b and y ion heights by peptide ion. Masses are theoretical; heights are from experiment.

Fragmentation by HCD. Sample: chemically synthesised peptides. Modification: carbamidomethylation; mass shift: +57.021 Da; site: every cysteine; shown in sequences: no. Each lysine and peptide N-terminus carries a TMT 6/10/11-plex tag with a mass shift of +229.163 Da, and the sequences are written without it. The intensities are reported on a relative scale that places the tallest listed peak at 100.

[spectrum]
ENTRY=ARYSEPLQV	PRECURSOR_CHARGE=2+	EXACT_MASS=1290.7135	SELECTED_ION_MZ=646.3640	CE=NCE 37
No. mass intensity annotation
1 118.086 5 y1
2 246.145 16 y2
3 301.207 3 b1
4 354.206 7 b4(2+)
5 418.727 48 b5(2+)
6 456.282 10 y4
7 467.253 100 b6(2+)
8 523.795 60 b7(2+)
9 587.825 78 b8(2+)
10 707.404 4 b4
11 836.446 38 b5
12 933.499 4 b6
13 1046.583 31 b7
14 1174.642 3 b8

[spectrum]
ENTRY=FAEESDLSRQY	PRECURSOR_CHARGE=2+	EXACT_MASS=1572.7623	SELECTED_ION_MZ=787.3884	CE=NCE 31
No. mass intensity annotation
1 182.081 2 y1
2 310.140 4 y2
3 377.239 25 b1
4 448.276 14 b2
5 466.241 4 y3
6 553.273 4 y4
7 577.318 24 b3
8 632.822 43 b9(2+)
9 666.357 81 y5
10 696.852 19 b10(2+)
11 706.361 59 b4
12 781.384 6 y6
13 793.393 7 b5
14 868.416 20 y7
15 908.420 100 b6
16 997.458 18 y8
17 1021.504 20 b7
18 1108.536 13 b8
19 1126.501 14 y9
20 1197.538 31 y10
21 1264.637 1 b9

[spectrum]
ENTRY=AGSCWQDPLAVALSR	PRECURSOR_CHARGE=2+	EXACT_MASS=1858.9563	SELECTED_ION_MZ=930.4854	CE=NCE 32
No. mass intensity annotation
1 175.119 7 y1
2 262.151 2 y2
3 301.207 8 b1
4 358.229 4 b2
5 375.235 2 y3
6 445.261 5 b3
7 446.272 6 y4
8 545.341 3 y5
9 605.291 7 b4
10 616.378 3 y6
11 791.371 5 b5
12 826.515 100 y8
13 919.429 8 b6
14 941.541 5 y9
15 1034.456 76 b7
16 1069.600 4 y10
17 1244.593 3 b9
18 1255.679 4 y11
19 1315.630 4 b10
20 1414.699 4 b11
21 1415.710 4 y12
22 1485.736 3 b12
23 1502.742 2 y13
24 1559.763 5 y14
25 1685.852 2 b14

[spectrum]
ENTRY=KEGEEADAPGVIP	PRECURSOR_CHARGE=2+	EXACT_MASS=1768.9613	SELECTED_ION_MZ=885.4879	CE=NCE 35
No. mass intensity annotation
1 116.071 8 y1
2 229.155 6 y2
3 482.297 2 y5
4 551.811 6 b6(2+)
5 587.428 3 b1
6 609.324 100 b7(2+)
7 644.843 60 b8(2+)
8 693.369 12 b9(2+)
9 716.471 2 b2
10 721.880 94 b10(2+)
11 771.414 28 b11(2+)
12 827.956 3 b12(2+)
13 902.535 2 b4
14 1031.577 3 b5
15 1102.615 3 b6
16 1217.641 20 b7
17 1288.678 14 b8
18 1442.753 3 b10
19 1541.821 2 b11

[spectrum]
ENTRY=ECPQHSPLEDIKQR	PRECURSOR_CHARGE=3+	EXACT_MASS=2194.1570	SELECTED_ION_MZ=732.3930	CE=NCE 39
No. mass intensity annotation
1 175.119 37 y1
2 303.178 7 y2
3 330.721 1 y3(2+)
4 359.213 44 b1
5 387.263 60 y4(2+)
6 441.210 28 b5(2+)
7 444.777 15 y5(2+)
8 484.727 26 b6(2+)
9 509.298 3 y6(2+)
10 519.243 93 b2
11 533.253 4 b7(2+)
12 589.795 2 b8(2+)
13 614.367 35 y8(2+)
14 616.296 9 b3
15 657.883 23 y9(2+)
16 660.435 5 y3
17 711.830 3 b10(2+)
18 726.412 27 y10(2+)
19 744.355 100 b4
20 773.519 33 y4
21 838.968 14 y12(2+)
22 881.414 18 b5
23 888.546 10 y5
24 918.983 5 y13(2+)
25 968.446 12 b6
26 1011.030 9 b13(2+)
27 1017.589 9 y6
28 1130.673 5 y7
29 1227.726 51 y8
30 1314.758 17 y9
31 1422.652 3 b10
32 1451.817 4 y10

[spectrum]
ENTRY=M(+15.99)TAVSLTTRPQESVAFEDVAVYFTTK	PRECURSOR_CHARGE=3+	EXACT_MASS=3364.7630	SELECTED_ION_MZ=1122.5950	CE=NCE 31
No. mass intensity annotation
1 376.276 50 y1
2 377.206 17 b1
3 477.323 33 y2
4 578.371 50 y3
5 725.440 67 y4
6 888.503 100 y5
7 987.571 33 y6
8 1047.541 17 b17(2+)
9 1058.608 50 y7
10 1105.054 50 b18(2+)
11 1154.588 33 b19(2+)
12 1157.677 50 y8
13 1190.107 33 b20(2+)
14 1239.641 50 b21(2+)
15 1272.704 17 y9
16 1321.173 17 b22(2+)
17 1444.766 17 y24(2+)

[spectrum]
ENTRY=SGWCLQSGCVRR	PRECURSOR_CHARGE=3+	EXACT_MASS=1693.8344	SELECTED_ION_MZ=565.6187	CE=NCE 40
No. mass intensity annotation
1 166.114 2 y2(2+)
2 175.119 99 y1
3 215.648 3 y3(2+)
4 295.663 2 y4(2+)
5 317.202 14 b1
6 331.220 4 y2
7 367.690 7 y6(2+)
8 374.224 48 b2
9 430.288 3 y3
10 431.719 6 y7(2+)
11 488.261 8 y8(2+)
12 560.303 83 b3
13 568.277 6 y9(2+)
14 590.319 2 y4
15 647.341 8 y5
16 661.316 4 y10(2+)
17 689.827 9 y11(2+)
18 720.334 100 b4
19 734.373 16 y6
20 760.869 14 b11(2+)
21 833.418 22 b5
22 862.431 8 y7
23 961.476 8 b6
24 975.515 4 y8
25 1048.508 2 b7
26 1135.546 2 y9
27 1265.560 1 b9
28 1364.629 3 b10

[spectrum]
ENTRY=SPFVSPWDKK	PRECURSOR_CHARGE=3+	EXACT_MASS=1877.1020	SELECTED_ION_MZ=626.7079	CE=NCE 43
No. mass intensity annotation
1 317.202 100 b1
2 367.270 67 y2(2+)
3 376.276 36 y1
4 414.255 3 b2
5 424.784 6 y3(2+)
6 517.824 5 y4(2+)
7 561.323 47 b3
8 566.350 38 y5(2+)
9 609.866 27 y6(2+)
10 659.400 12 y7(2+)
11 660.392 35 b4
12 732.934 6 y8(2+)
13 733.534 26 y2
14 747.424 23 b5
15 781.461 15 y9(2+)
16 848.561 11 y3
17 1030.556 2 b7
18 1034.640 4 y4
19 1131.693 18 y5
20 1145.583 6 b8
21 1218.725 9 y6
22 1317.793 2 y7

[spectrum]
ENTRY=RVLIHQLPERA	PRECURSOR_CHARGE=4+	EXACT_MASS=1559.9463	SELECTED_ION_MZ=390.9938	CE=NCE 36
No. mass intensity annotation
1 236.629 10 y4(2+)
2 243.174 3 b2(2+)
3 246.156 12 y2
4 283.527 7 b5(3+)
5 299.716 15 b3(2+)
6 326.213 8 b6(3+)
7 356.258 28 b4(2+)
8 375.199 11 y3
9 386.271 4 b1
10 424.787 77 b5(2+)
11 472.251 100 y4
12 485.340 3 b2
13 488.816 15 b6(2+)
14 585.336 10 y5
15 598.424 8 b3
16 711.508 16 b4
17 713.394 2 y6
18 848.567 4 b5

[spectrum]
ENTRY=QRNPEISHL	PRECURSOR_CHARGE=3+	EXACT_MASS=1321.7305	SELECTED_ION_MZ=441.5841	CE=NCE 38
No. mass intensity annotation
1 132.102 8 y1
2 257.669 11 b2(2+)
3 269.161 14 y2
4 314.690 17 b3(2+)
5 356.193 5 y3
6 358.229 6 b1
7 363.216 3 b4(2+)
8 427.738 100 b5(2+)
9 469.277 1 y4
10 484.280 33 b6(2+)
11 527.796 60 b7(2+)
12 596.325 3 b8(2+)
13 598.320 2 y5
14 628.373 2 b3
15 695.372 2 y6
16 809.415 1 y7
17 854.468 11 b5
18 967.552 2 b6
19 1054.584 5 b7

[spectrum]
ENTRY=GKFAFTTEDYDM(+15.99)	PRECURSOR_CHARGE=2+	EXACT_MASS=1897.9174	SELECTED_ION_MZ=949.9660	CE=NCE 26
No. mass intensity annotation
1 166.053 7 y1
2 281.080 13 y2
3 444.144 6 y3
4 555.839 7 b6(2+)
5 559.170 4 y4
6 606.363 6 b7(2+)
7 670.884 19 b8(2+)
8 688.213 1 y5
9 728.398 90 b9(2+)
10 789.261 3 y6
11 791.518 3 b3
12 809.930 34 b10(2+)
13 862.555 5 b4
14 867.443 100 b11(2+)
15 890.308 2 y7
16 1009.624 6 b5
17 1110.671 3 b6
18 1211.719 2 b7
19 1340.761 3 b8
20 1618.852 2 b10

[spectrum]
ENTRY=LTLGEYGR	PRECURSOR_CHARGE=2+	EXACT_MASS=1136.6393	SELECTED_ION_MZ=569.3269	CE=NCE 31
No. mass intensity annotation
1 175.119 27 y1
2 232.140 3 y2
3 343.254 35 b1
4 395.204 73 y3
5 444.302 20 b2
6 524.246 1 y4
7 557.386 20 b3
8 581.268 17 y5
9 614.407 17 b4
10 694.352 14 y6
11 743.450 100 b5
12 795.400 56 y7
13 906.513 23 b6
14 963.535 24 b7

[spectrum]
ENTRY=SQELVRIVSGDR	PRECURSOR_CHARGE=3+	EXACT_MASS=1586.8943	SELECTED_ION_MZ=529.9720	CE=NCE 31
No. mass intensity annotation
1 175.119 44 y1
2 471.782 11 b6(2+)
3 507.806 22 y9(2+)
4 574.303 22 b3
5 646.352 11 y6
6 707.399 100 b11(2+)